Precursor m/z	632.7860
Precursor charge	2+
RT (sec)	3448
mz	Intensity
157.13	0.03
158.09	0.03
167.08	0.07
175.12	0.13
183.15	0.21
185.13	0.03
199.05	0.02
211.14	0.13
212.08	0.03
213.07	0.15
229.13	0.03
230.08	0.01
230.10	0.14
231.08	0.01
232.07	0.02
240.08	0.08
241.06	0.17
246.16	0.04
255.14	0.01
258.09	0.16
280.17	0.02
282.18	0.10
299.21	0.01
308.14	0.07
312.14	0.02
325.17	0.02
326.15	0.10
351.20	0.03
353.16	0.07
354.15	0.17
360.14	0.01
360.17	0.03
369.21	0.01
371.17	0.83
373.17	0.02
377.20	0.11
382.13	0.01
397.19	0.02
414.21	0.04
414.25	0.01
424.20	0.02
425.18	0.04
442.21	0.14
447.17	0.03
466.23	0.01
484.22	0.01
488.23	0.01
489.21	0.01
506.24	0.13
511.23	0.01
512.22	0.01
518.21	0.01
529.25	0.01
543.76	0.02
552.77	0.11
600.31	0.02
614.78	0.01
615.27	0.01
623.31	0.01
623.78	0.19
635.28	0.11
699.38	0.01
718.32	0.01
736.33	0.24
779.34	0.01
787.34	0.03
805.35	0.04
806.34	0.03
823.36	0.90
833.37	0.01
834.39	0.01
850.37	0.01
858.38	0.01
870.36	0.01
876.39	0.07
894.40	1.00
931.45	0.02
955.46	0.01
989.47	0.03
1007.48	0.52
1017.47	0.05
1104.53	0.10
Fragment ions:
175.12 → y1 +R
246.16 → y2 +A
377.20 → y3 +M
506.24 → y4 +E
635.28 → y5 +E
736.33 → y6 +T
823.36 → y7 +S
894.40 → y8 +A
1007.48 → y9 +L
1104.53 → y10 +P
552.77 → y10^2+
258.09 → b2 +C(cam)P
371.17 → b3 +L
442.21 → b4 +A
158.09 → y1-17
229.13 → y2-17
488.23 → y4-18
489.21 → y4-17
718.32 → y6-18
805.35 → y7-18
876.39 → y8-18
989.47 → y9-18
543.76 → y10-18^2+
240.08 → b2-18
353.16 → b3-18
424.20 → b4-18
511.23 → b5-18
870.36 → b8-18
230.10 → a2
623.78 → precursor-18^2+
157.13 → int LA-28
183.15 → int PL-28
185.13 → int LA
211.14 → int PL
282.18 → int PLA
369.21 → int PLAS
447.17 → int STEE
Match: C(cam)PLASTEEMAR
Confidence: firm
Precursor error: -1.0 ppm | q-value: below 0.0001 | Source protein: methylmalonate-semialdehyde dehydrogenase (CoA acylating) (mmsA, Q5LRC6) | Position in protein: 35-45 | Taxon: Ruegeria pomeroyi | Measured neutral mass: 1263.557 Da | Residues whose order the peaks leave open: none

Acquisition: Organisms in this study: Alteromonas macleodii and Ruegeria pomeroyi DSS-3. Sample conditions: strain: DSS-3; material: cells; medium: acetate. Digestion: trypsin. The experiment used Orbitrap Fusion as its mass spectrometer.